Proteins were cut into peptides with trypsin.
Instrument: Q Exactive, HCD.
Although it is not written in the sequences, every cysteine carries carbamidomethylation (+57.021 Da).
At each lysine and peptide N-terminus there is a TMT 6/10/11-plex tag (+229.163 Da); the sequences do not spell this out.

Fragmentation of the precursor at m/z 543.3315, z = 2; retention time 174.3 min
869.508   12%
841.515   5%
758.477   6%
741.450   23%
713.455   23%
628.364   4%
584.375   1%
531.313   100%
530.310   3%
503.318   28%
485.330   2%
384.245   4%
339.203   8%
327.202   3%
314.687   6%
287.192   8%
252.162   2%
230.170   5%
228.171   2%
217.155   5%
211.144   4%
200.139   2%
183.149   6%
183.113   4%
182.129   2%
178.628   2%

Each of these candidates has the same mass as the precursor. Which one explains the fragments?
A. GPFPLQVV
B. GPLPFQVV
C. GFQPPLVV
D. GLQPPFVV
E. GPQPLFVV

GPFPLQVV, choice A. Counting the matched b and y ions gives 7 for A, 5 for B, 3 for C, 3 for D and 4 for E.

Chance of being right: 0.99
Fragment assignments: 217.16 y2 | 287.19 b1 | 384.25 b2 | 531.31 b3 | 628.36 b4 | 741.45 b5 | 869.51 b6 | 327.20 y3-H2O | 503.32 a3 | 713.46 a5 | 841.52 a6 | 183.15 int. PL-CO | 211.14 int. PL | 339.20 int. PLQ | 230.17 cleaved tag